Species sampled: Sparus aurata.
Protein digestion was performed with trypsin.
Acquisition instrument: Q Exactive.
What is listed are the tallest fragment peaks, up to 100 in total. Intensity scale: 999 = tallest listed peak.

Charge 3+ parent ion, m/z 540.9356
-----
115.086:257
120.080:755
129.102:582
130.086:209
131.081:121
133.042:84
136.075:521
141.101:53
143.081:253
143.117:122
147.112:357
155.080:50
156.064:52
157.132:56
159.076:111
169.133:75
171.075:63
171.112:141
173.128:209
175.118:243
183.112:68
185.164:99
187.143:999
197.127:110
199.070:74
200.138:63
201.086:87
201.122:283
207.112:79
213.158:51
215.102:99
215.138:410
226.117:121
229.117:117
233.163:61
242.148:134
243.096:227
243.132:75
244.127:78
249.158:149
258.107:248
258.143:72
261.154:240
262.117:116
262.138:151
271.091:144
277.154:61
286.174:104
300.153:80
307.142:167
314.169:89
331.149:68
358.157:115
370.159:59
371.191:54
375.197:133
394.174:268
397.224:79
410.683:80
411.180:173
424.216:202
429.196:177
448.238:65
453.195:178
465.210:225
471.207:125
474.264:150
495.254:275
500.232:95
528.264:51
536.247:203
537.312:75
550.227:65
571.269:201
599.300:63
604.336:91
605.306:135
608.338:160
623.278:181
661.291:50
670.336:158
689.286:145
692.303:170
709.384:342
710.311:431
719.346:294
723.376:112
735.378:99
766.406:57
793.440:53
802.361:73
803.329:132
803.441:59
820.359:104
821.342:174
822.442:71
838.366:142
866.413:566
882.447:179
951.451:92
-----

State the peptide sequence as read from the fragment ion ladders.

A neutral mass of 1619.785 Da follows from the precursor at m/z 540.9356 with charge 3+.

For the y series, read from the C-terminus and start from water plus a proton (19.018):
y1 147.112: +128.094 = K
y2 307.142: +160.030 = C(+57.02)
y3 394.174: +87.032 = S
y4 465.210: +71.036 = A
y5 536.247: +71.037 = A
y6 623.278: +87.031 = S
y7 710.311: +87.033 = S
y8 838.366: +128.055 = Q
y9 951.451: +113.085 = L/I
Remainder from the last y ion to MH+: 669.34 = a gap, left open

b ions read from the N-terminal end; the starting point is a proton (1.007):
b2 143.081: +142.074 = tentatively A + A
b3 258.107: +115.026 = D
b4 371.191: +113.084 = L/I
b5 500.232: +129.041 = E
b6 571.269: +71.037 = A
b7 670.336: +99.067 = V

The steps fix [142.074 Da]DLEAVLQSSAASC(+57.02)K, where a mass stands for residues that they leave open. Each L may be isoleucine.

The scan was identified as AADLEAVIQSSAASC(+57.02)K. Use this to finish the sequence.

Gap 142.074 -> AA (142.074)
The whole peptide comes to 1619.782 Da, against 1619.785 measured.

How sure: very high, 99%
Fragment annotation:
  115.086 a2
  129.102 y1-H2O
  130.086 y1-NH3
  133.042 C(cam) immonium
  143.081 b2
  147.112 y1
  258.107 b3
  300.153 internal ADL
  307.142 y2
  314.169 internal LEA
  358.157 internal DLE
  371.191 b4
  394.174 y3
  410.683 y8-H2O²⁺
  429.196 internal ADLE
  465.210 y4
  500.232 b5
  536.247 y5
  571.269 b6
  623.278 y6
  670.336 b7
  692.303 y7-H2O
  710.311 y7
  820.359 y8-H2O
  821.342 y8-NH3
  838.366 y8
  951.451 y9